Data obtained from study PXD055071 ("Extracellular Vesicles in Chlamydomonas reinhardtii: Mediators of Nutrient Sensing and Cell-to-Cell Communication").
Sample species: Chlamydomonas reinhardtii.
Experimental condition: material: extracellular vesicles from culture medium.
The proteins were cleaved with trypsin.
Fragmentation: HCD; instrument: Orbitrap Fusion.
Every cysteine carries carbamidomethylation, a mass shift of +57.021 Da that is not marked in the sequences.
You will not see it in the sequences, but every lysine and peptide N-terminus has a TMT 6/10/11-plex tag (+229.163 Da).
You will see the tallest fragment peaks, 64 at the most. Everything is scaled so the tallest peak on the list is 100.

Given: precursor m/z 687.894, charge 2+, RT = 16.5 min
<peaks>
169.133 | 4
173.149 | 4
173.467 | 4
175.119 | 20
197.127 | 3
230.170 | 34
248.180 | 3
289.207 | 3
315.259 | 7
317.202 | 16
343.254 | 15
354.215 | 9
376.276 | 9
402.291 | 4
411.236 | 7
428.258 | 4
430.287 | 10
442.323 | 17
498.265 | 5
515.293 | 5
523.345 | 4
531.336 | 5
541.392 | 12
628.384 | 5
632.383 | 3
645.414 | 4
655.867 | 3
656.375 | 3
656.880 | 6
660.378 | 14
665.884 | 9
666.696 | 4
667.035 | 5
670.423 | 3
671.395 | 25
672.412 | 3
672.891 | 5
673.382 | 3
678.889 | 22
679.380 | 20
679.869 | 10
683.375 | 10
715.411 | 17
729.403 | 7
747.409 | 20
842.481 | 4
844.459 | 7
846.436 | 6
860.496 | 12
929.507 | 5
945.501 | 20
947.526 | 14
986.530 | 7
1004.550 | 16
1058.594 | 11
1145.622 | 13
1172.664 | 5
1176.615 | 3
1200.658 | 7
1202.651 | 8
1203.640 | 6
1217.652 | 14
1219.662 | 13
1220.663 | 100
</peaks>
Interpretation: SITESISGPVR (near certain)
Modifications: only the fixed ones
Chemical formula: C56[13C]4H104N15[15N]O20
Calculated mass: 1373.7717 Da
Intensity explained: 51%
Backbone bonds with an ion: 9 of 10
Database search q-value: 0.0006
From protein: Pherophorin domain-containing protein (CHLRE_12g551552v5, A0A2K3D739)
Protein positions: 115-125
Measured neutral mass: 1373.773 Da
Cleavage: one end was not made by the enzyme
Residues the ladder does not order: P9-V10
What each peak is: 169.133: PV-CO internal, 175.119: y1, 197.127: PV internal, 230.170: tag ion, 289.207: a1, 317.202: b1, 354.215: y3-NH3, 402.291: a2, 411.236: y4-NH3, 428.258: y4, 430.287: b2, 498.265: y5-NH3, 515.293: y5, 531.336: b3, 628.384: y6, 632.383: a4, 660.378: b4, 678.889: precursor-H2O++, 679.380: precursor-NH3++, 715.411: y7, 729.403: b5-H2O, 747.409: b5, 842.481: b6-H2O, 844.459: y8, 860.496: b6, 929.507: b7-H2O, 945.501: y9, 947.526: b7, 986.530: b8-H2O, 1004.550: b8, 1058.594: y10, 1200.658: b10